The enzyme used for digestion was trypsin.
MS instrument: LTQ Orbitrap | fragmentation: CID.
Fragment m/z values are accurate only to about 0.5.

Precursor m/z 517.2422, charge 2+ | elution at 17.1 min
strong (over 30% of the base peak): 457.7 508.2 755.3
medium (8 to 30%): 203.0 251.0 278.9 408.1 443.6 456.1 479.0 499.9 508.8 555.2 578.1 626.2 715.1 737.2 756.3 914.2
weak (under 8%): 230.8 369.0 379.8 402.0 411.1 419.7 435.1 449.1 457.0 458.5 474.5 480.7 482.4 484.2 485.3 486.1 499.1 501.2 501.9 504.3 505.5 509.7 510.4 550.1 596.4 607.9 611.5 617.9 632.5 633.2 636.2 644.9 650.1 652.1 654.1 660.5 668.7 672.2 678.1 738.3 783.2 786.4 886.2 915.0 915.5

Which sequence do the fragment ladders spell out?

The 2+ precursor ion, m/z 517.2422, has neutral mass 1032.470 Da.

y series, read from the C-terminus, starting from water plus a proton (19.018):
y(n) 456.1: +437.1 = a stretch that the mass alone does not identify
y(n) 555.2: +99.1 = V
y(n) 626.2: +71.0 = A
y(n) 755.3: +129.1 = E
Last y ion to MH+: 278.2 = a gap (could be D + Y, or F + M, or M + M(+15.99), in either order)

Here is the b series, read from the N-terminus and starting from a proton (1.007):
b2 278.9: +277.9 = a gap (could be D + Y, or F + M, or M + M(+15.99), in either order)
b3 408.1: +129.2 = E
b4 479.0: +70.9 = A
b5 578.1: +99.1 = V
b6 715.1: +137.0 = H
b7 786.4: +71.3 = A
b8 914.2: +127.8 = K/Q
Whole peptide (MH+, less water) minus the last b ion: 101.3 = T

Partial sequence: {277.9}EAVHA(K/Q)T.

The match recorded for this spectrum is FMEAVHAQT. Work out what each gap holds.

277.9: FM, 278.109 by calculation
Calculated mass 1032.470 Da; observed 1032.470 Da.

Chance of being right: 99%
Assigned peaks: 251.0 -> a2, 278.9 -> b2, 408.1 -> b3, 443.6 -> y8^2+, 456.1 -> y4, 457.0 -> y4 13C, 457.7 -> b8^2+, 479.0 -> b4, 508.2 -> prec-18^2+, 555.2 -> y5, 578.1 -> b5, 626.2 -> y6, 715.1 -> b6, 737.2 -> y7-18, 755.3 -> y7, 756.3 -> y7 13C, 786.4 -> b7, 914.2 -> b8